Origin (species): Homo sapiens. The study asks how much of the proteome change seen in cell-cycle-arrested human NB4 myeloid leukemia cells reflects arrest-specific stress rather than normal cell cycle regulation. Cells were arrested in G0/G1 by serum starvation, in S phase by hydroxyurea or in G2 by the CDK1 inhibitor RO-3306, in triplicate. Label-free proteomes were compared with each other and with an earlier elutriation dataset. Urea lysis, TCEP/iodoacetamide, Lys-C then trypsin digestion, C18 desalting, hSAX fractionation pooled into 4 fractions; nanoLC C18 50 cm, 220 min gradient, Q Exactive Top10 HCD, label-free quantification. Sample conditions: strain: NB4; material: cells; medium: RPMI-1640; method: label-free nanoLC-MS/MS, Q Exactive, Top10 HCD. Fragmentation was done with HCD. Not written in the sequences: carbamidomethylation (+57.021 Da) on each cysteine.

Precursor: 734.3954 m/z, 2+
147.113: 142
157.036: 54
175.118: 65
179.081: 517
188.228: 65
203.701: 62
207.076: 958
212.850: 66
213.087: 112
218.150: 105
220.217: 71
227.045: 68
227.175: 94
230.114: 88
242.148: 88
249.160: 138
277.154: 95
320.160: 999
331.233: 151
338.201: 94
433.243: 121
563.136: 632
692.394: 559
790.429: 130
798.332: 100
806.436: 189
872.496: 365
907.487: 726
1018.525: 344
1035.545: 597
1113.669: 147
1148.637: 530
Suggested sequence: (carb)-YLLQTNPTYLAK (near certain)
Modifications: carbamylation on the N-terminus; Molecular formula: C68H106N16O20; Mass error: -0.5 ppm; Matched intensity: 76%; Stretches of unproven order: P7-Y9
Fragment annotation: 147.113 (y1), 179.081 (a1), 207.076 (b1), 218.150 (y2), 227.175 (internal LL), 230.114 (internal QT), 242.148 (internal LQ), 249.160 (internal YL-CO), 277.154 (internal YL), 320.160 (b2), 331.233 (y3), 433.243 (b3), 692.394 (y6), 806.436 (y7), 907.487 (y8), 1018.525 (y9-NH3), 1035.545 (y9), 1148.637 (y10)